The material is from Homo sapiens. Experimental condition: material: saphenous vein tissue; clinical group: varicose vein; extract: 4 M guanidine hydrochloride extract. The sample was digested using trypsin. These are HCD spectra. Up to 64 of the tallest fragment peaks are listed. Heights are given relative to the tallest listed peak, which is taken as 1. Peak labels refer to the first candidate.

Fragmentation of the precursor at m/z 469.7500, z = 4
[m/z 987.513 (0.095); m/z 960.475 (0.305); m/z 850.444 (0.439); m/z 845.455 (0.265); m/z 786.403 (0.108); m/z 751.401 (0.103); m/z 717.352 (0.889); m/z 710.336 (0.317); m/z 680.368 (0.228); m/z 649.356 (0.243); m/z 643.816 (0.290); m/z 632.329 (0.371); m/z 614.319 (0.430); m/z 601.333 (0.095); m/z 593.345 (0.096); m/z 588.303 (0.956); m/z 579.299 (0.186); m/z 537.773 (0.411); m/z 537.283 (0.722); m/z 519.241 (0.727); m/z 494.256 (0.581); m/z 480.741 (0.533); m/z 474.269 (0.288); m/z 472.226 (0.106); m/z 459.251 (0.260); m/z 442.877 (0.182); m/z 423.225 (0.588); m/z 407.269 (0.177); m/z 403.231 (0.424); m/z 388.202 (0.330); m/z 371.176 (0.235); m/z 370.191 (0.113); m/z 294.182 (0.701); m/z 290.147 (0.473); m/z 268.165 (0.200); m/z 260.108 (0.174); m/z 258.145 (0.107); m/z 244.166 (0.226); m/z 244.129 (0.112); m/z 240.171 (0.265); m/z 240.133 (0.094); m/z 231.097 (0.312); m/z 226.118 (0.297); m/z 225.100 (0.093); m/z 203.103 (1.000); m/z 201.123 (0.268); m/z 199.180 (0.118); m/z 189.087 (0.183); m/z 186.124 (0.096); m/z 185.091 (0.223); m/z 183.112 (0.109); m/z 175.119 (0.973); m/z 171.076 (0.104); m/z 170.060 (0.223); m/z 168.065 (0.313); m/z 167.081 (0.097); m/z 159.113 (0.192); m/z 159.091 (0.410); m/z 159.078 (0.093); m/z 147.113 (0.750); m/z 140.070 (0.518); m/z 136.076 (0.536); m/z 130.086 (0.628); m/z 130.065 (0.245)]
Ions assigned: {"y1 +R": 175.119, "y2 +D": 290.147, "y3 +I": 403.231, "y4 +A": 474.269, "y5 +N": 588.303, "y6 +E": 717.352, "y7 +K": 845.455, "y7 2+": 423.225, "y8 +D": 960.475, "y8 2+": 480.741, "y9 2+ +L": 537.283, "b3 +KMQ": 388.202, "b4 +M": 519.241, "b5 +L": 632.329, "y8-NH3 2+": 472.226, "b3-H2O": 370.191, "b3-NH3": 371.176, "b5-H2O": 614.319, "b6-NH3": 786.403, "internal-KE-H2O": 240.133, "internal-DK": 244.129, "internal-KE": 258.145, "internal-MQ": 260.108}
Best candidate: KMQMLK[+43.0058]LDKENAIDR, possible or [+43.0058]-KMQMLKLDKENAIDR, unlikely or [+43.0058]-KMQMLKLDKENALDR, unlikely